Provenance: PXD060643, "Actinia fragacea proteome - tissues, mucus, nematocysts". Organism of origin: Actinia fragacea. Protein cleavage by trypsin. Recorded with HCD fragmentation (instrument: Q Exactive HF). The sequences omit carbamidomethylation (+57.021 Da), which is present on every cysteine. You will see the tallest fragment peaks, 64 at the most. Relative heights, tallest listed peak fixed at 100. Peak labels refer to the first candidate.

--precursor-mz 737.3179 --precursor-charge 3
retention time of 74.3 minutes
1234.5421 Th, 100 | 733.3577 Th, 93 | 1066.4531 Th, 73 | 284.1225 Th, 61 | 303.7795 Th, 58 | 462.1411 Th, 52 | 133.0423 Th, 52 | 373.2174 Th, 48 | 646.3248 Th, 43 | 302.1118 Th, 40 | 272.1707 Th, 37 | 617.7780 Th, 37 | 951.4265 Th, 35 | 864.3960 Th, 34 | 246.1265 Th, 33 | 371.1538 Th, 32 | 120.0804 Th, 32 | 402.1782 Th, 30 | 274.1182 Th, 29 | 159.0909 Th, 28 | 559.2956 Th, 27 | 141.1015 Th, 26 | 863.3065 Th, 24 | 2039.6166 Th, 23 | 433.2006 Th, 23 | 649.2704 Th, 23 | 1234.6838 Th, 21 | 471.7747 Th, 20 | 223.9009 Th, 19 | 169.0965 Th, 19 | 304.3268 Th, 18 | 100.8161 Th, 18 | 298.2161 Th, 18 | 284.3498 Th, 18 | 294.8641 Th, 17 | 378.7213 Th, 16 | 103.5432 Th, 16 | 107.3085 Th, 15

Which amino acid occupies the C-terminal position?
Arginine, i.e. R.

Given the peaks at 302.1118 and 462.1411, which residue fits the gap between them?
The two peaks differ by 160.0293; this matches cysteine (C) with carbamidomethylation, residue mass 160.0306.

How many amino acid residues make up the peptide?
It has 18 residues.

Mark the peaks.
272.1707: y2, 373.2174: y3, 559.2956: y4, 646.3248: y5, 733.3577: y6, 864.3960: y7, 951.4265: y8, 1066.4531: y9, 1234.5421: y11, 617.7780: y11^2, 302.1118: b2, 462.1411: b3, 863.3065: b6, 274.1182: a2, 141.1015: int. PA-CO, 169.0965: int. PA, 284.1225: int. PAD, 371.1538: int. PADS, 402.1782: int. CLQ, 133.0423: Imm-C(cam), 159.0909: Imm-W

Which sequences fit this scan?
DWCLQCLPADSMSSWTPR - 99%

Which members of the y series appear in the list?
y2, y3, y4, y5, y6, y7, y8, y9 and y11.